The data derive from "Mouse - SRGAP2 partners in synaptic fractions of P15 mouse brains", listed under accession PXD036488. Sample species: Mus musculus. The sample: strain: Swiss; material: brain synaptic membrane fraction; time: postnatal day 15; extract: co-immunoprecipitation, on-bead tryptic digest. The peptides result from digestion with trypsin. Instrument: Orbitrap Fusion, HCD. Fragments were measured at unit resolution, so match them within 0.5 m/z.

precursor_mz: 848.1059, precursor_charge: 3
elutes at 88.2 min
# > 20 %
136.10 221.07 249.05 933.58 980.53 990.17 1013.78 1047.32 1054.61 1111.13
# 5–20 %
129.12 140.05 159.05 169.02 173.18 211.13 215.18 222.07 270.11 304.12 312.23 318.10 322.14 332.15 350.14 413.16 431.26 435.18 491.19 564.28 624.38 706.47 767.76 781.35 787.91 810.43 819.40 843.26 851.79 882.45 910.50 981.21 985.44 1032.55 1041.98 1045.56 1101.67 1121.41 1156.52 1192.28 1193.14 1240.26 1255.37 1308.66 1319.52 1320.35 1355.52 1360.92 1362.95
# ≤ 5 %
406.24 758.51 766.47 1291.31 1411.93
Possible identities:
- ASYLEIYQEEIRDLLSKDQTK [very high]
Modified residues: none | Theoretical neutral mass: 2541.2962 Da | Precursor mass error: -0.1 ppm | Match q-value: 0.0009 | Source protein: Kinesin-like protein KIF3B (Kif3b, Q61771) | Residues: 142-162 | Protein's organism: Mus musculus | Neutral mass: 2541.296 Da | Residues whose order the peaks leave open: A1-S2, E9-R12, D13-L14, S16-K17, D18-K21
Peak labels:
* 129.12 = y(1)-H2O
* 136.10 = immonium Y
* 159.05 = b(2)
* 304.12 = b(3)-H2O
* 322.14 = b(3)
* 435.18 = b(4)
* 491.19 = y(4)
* 564.28 = b(5)
* 706.47 = y(6)
* 787.91 = y(13) 2+
* 819.40 = y(7)
* 851.79 = y(14) 2+
* 933.58 = y(15) 2+
* 981.21 = y(16)-H2O 2+
* 990.17 = y(16) 2+
* 1045.56 = y(17)-H2O 2+
* 1047.32 = y(9)
* 1054.61 = y(17) 2+
* 1111.13 = y(18) 2+